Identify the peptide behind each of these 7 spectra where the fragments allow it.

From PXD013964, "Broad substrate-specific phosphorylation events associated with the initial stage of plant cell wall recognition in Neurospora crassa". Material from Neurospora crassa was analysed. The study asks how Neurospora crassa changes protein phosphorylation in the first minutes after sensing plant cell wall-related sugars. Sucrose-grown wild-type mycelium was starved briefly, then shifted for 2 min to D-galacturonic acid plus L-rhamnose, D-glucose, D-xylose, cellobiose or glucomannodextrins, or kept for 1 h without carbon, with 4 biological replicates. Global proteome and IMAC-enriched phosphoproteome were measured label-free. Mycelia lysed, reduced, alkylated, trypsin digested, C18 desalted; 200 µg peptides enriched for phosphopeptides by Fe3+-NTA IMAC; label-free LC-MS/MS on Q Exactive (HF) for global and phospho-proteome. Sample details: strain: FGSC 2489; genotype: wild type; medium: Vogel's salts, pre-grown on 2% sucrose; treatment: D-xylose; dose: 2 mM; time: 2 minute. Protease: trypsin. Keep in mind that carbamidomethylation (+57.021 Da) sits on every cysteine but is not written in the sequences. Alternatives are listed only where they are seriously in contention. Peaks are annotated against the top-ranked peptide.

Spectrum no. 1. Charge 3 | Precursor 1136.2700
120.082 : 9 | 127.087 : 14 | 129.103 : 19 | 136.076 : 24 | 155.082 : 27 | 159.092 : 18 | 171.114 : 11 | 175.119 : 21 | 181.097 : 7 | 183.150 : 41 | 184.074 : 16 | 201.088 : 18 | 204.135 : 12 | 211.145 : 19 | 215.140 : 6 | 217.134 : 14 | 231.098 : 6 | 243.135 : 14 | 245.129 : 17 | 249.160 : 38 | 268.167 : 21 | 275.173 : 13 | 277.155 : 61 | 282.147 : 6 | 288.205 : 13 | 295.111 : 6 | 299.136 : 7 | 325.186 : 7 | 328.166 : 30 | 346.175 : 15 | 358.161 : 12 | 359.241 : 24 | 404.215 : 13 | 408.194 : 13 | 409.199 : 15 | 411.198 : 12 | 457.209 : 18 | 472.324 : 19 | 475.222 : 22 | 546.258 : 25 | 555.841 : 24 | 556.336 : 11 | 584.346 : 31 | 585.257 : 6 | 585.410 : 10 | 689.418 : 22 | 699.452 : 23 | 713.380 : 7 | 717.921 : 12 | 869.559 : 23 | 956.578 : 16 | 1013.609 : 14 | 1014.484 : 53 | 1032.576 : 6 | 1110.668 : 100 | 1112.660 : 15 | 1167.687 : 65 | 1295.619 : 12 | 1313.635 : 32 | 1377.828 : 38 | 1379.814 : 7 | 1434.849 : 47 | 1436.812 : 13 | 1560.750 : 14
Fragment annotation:
175.119 → y1 +R
288.205 → y2 +L
359.241 → y3 +A
472.324 → y4 +L
585.410 → y5 +I
699.452 → y6 +N
869.559 → y8 +GI
956.578 → y9 +S
1013.609 → y10 +G
1110.668 → y11 +P
555.841 → y11²⁺
1167.687 → y12 +G
1377.828 → y14 +PL
689.418 → y14²⁺
1434.849 → y15 +G
717.921 → y15²⁺
584.346 → b6
713.380 → b7 +E
1014.484 → b9 +WD
1313.635 → b12 +PTT
1295.619 → b12-H2O
127.087 → int GP-CO
155.082 → int GP
171.114 → int IG
183.150 → int PL-CO
201.088 → int AE
211.145 → int PL
217.134 → int PF-CO
231.098 → int TE
245.129 → int PF
268.167 → int IGP
299.136 → int GPGS
325.186 → int GPLG
328.166 → int TPF-H2O
346.175 → int TPF
475.222 → int PFTE
546.258 → int PFTEA
120.082 → immonium F
159.092 → immonium W
Rank 1: KLVGDAEWDPTTPFTEAIGPLGPGSGINILALR picked at isotope +1 (0.99)

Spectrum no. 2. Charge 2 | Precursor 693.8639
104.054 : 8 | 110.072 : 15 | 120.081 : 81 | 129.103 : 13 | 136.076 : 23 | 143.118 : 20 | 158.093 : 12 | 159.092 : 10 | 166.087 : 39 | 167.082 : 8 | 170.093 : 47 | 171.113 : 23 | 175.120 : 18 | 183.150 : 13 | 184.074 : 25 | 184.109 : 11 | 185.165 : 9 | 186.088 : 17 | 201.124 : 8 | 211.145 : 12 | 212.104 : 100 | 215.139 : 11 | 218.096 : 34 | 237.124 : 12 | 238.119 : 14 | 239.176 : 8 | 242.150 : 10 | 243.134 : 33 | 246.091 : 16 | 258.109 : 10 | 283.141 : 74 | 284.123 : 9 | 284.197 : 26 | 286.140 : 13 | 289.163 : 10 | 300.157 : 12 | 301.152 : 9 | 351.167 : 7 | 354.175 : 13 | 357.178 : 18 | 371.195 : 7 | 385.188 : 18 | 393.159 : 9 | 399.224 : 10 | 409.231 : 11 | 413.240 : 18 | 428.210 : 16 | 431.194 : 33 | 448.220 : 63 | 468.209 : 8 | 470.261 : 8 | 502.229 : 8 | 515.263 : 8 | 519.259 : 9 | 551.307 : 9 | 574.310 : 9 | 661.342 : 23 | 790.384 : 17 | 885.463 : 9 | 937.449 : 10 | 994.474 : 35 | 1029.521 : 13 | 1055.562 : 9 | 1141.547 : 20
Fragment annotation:
166.087 → y1 +F
237.124 → y2 +A
351.167 → y3 +N
448.220 → y4 +P
519.259 → y5 +A
171.113 → b2 +GL
284.197 → b3 +I
413.240 → b4 +E
431.194 → y4-NH3
502.229 → y5-NH3
143.118 → a2
242.150 → int VAA
258.109 → int AAD
283.141 → int APN
286.140 → int ADV
300.157 → int EVA
354.175 → int APNA
357.178 → int VAAD
371.195 → int EVAA
120.081 → immonium F
Rank 1: GLIEVAADVAPNAF (0.99)

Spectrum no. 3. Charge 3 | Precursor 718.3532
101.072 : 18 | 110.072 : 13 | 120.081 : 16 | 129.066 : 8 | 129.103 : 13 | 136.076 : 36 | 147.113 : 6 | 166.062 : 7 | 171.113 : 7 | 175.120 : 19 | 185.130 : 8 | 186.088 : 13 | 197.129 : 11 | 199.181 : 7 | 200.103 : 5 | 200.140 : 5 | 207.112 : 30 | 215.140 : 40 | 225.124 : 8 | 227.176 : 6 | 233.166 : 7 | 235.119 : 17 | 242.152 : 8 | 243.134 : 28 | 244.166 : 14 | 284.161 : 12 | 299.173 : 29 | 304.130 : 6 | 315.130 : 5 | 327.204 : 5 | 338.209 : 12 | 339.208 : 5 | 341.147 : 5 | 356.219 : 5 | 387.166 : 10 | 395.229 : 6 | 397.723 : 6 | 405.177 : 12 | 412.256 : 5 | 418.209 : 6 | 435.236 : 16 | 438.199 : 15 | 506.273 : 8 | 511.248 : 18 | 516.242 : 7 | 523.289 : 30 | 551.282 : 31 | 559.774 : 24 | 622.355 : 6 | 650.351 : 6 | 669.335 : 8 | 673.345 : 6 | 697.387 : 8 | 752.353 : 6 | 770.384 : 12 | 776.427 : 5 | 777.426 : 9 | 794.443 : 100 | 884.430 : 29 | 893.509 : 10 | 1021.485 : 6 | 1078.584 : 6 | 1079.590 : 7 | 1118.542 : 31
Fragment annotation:
175.120 → y1 +R
435.236 → y3 +PY
506.273 → y4 +A
669.335 → y5 +Y
770.384 → y6 +T
884.430 → y7 +N
1021.485 → y8 +H
511.248 → y8²⁺
1118.542 → y9 +P
559.774 → y9²⁺
752.353 → y14²⁺
418.209 → y3-NH3
304.130 → b3-H2O
405.177 → b4-H2O
207.112 → a2
200.103 → int AGA
242.152 → int LAG
315.130 → int GAAD
110.072 → immonium H
136.076 → immonium Y
Rank 1: AYSTILAGAADPHNTYAPYR picked at isotope +1 (0.99)

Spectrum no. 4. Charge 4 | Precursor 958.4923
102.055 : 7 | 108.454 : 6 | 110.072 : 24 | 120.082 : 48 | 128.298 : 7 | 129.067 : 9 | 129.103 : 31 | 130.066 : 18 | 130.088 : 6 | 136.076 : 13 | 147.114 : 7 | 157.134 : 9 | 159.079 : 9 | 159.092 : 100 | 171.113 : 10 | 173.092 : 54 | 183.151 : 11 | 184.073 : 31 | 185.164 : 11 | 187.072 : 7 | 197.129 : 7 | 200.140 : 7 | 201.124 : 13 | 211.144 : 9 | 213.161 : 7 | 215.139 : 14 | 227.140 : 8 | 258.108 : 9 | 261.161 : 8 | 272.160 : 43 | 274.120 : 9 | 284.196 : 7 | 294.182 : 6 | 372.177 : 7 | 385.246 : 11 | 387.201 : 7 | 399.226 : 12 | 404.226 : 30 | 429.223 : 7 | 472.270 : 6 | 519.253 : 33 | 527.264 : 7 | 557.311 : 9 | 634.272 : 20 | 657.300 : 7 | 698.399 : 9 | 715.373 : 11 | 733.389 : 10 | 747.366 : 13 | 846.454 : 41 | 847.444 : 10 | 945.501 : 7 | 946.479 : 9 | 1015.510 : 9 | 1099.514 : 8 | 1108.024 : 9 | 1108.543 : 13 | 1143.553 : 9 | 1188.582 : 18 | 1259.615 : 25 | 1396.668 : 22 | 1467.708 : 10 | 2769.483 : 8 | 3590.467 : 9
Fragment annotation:
404.226 → y4
519.253 → y5 +D
634.272 → y6 +D
747.366 → y7 +I
945.501 → y9 +VV
1188.582 → y11 +NE
1259.615 → y12 +A
1396.668 → y13 +H
1467.708 → y14 +A
1108.024 → y21²⁺
1143.553 → y22²⁺ +A
173.092 → b2 +TA
272.160 → b3 +V
385.246 → b4 +L
472.270 → b5 +S
733.389 → b8 +GGF
387.201 → y4-NH3
1099.514 → y21-NH3²⁺
715.373 → b8-H2O
129.067 → int AG
171.113 → int AV
183.151 → int LP-CO
185.164 → int VL-CO
187.072 → int GE
197.129 → int LT-H2O
201.124 → int LS
211.144 → int LP
213.161 → int VL
215.139 → int LT
258.108 → int AGE
261.161 → int FL
274.120 → int SW
284.196 → int AVL
399.226 → int PLTS
102.055 → immonium E
110.072 → immonium H
120.082 → immonium F
136.076 → immonium Y
159.092 → immonium W
Rank 1: TAVLSGGFLPLTSWLAGELGLDYAHANEVVIDDATGR picked at isotope +2 (0.90)

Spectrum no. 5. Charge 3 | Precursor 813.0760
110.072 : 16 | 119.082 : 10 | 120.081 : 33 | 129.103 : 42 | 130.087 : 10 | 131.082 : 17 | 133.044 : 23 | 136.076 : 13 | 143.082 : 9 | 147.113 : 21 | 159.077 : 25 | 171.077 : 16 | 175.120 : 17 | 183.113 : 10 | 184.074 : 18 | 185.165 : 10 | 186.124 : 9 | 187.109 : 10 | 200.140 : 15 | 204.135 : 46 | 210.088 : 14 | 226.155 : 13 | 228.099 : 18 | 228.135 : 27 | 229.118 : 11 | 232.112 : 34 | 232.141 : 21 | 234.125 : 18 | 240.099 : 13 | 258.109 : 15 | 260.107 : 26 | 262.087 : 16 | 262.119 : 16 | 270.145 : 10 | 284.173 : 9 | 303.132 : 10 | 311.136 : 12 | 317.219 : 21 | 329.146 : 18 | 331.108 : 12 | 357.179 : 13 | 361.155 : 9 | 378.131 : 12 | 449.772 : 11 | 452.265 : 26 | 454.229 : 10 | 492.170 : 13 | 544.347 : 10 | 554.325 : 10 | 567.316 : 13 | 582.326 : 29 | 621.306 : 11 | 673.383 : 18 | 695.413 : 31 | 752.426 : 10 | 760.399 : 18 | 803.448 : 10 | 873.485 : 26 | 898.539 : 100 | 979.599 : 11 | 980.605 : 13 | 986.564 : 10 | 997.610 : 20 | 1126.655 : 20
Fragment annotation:
147.113 → y1 +K
204.135 → y2 +G
317.219 → y3 +L
544.347 → y5 +NI
673.383 → y6 +E
898.539 → y8 +PK
449.772 → y8²⁺
997.610 → y9 +V
1126.655 → y10 +E
159.077 → b2 +AS
129.103 → y1-H2O
130.087 → y1-NH3
186.124 → y2-H2O
187.109 → y2-NH3
979.599 → y9-H2O
228.099 → b3-H2O
329.146 → b4-H2O
131.082 → a2
357.179 → int ENI
361.155 → int TCV
378.131 → int FDD
582.326 → int PKENI
695.413 → int PKENIL
120.081 → immonium F
133.044 → immonium C(cam)
980.605 → y9-H2O 13C
Rank 1: ASSTCVLNFDDVEVPKENILGK picked at isotope +2 (0.80); ASSTCVLN(+0.98)FDDVEVPKENILGK picked at isotope +1 (0.10)
Either deamidation, or the instrument picked a heavier isotope.

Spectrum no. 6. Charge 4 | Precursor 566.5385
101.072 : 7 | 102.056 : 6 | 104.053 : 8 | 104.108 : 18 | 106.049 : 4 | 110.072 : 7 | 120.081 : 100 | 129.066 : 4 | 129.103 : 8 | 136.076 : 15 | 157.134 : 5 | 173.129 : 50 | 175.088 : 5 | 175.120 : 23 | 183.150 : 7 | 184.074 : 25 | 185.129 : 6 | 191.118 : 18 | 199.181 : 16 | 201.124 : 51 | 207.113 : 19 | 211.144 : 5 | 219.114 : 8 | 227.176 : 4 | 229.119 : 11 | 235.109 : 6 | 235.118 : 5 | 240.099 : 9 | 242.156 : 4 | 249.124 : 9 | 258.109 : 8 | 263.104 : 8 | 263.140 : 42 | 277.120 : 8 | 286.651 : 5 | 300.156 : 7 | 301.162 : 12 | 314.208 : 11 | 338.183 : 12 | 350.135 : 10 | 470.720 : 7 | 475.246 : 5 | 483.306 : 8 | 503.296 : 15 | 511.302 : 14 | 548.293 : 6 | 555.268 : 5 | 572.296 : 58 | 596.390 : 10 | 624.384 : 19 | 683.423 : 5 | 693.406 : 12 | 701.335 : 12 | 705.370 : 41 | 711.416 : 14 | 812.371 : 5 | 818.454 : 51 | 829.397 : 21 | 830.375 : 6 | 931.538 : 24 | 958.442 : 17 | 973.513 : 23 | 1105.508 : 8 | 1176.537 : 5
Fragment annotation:
175.120 → y1 +R
338.183 → y2 +Y
475.246 → y3 +H
572.296 → y4 +P
286.651 → y4²⁺
701.335 → y5 +E
829.397 → y6 +Q
958.442 → y7 +E
1105.508 → y8 +F
1176.537 → y9 +A
301.162 → b3 +GSR
511.302 → b5 +PL
624.384 → b6 +L
711.416 → b7 +S
973.513 → b9 +FD
555.268 → y4-NH3
812.371 → y6-NH3
470.720 → y7-H2O²⁺
693.406 → b7-H2O
483.306 → a5
596.390 → a6
683.423 → a7
157.134 → int LA-CO
173.129 → int LS-CO
183.150 → int PL-CO
185.129 → int LA
191.118 → int AF-CO
199.181 → int LL-CO
201.124 → int LS
207.113 → int SF-CO
211.144 → int PL
219.114 → int AF
227.176 → int LL
229.119 → int DL
235.109 → int SF
235.118 → int PH
240.099 → int EQ-H2O
249.124 → int FE-CO
258.109 → int EQ
263.104 → int FD
277.120 → int FE
300.156 → int DLA
314.208 → int LLS
350.135 → int SFD
101.072 → immonium Q
102.056 → immonium E
110.072 → immonium H
120.081 → immonium F
136.076 → immonium Y
Rank 1: GSRPLLSFDLAFEQEPHYR picked at isotope +1 (0.99)

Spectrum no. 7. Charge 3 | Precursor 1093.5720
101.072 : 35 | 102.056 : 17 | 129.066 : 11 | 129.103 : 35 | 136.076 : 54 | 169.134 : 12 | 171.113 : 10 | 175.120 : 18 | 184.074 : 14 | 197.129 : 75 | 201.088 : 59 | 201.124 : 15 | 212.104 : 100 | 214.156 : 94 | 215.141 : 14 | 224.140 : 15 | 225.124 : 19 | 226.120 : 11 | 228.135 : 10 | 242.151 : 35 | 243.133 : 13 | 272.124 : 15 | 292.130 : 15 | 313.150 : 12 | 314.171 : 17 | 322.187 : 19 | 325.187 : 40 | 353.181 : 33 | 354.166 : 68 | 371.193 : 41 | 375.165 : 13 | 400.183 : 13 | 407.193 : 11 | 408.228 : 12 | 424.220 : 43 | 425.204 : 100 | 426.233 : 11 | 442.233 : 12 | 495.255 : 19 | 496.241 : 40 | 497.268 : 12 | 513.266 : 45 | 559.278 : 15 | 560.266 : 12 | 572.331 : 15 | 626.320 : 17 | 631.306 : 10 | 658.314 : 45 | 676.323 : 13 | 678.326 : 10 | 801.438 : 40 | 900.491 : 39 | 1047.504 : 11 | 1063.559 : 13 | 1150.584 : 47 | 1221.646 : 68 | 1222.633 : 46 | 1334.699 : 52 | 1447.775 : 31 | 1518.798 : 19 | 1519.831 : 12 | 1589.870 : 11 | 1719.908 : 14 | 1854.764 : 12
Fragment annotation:
175.120 → y1 +R
322.187 → y2 +F
572.331 → y4 +HI
801.438 → y6 +TQ
900.491 → y7 +V
1063.559 → y8 +Y
1150.584 → y9 +S
1221.646 → y10 +A
1334.699 → y11 +L
1589.870 → y14 +AAL
242.151 → b2 +QI
371.193 → b3 +E
442.233 → b4 +A
513.266 → b5 +A
676.323 → b6 +Y
224.140 → b2-H2O
225.124 → b2-NH3
353.181 → b3-H2O
354.166 → b3-NH3
424.220 → b4-H2O
425.204 → b4-NH3
495.255 → b5-H2O
496.241 → b5-NH3
658.314 → b6-H2O
101.072 → a1
214.156 → a2
171.113 → int GI
197.129 → int IT-H2O
201.088 → int EA
201.124 → int VT
212.104 → int PN
215.141 → int IT
228.135 → int NI
243.133 → int IE
272.124 → int EAA
314.171 → int IEA
325.187 → int PNI
375.165 → int YPN
426.233 → int PNIT
497.268 → int PNITA
102.056 → immonium E
136.076 → immonium Y
Rank 1: QIEAAYPNITAESGIEAALLASYVTQHIFR picked at isotope +2 (0.95); QIEAAYPN(+0.98)ITAESGIEAALLASYVTQHIFR picked at isotope +1 (0.05)
Either deamidation, or the instrument picked a heavier isotope.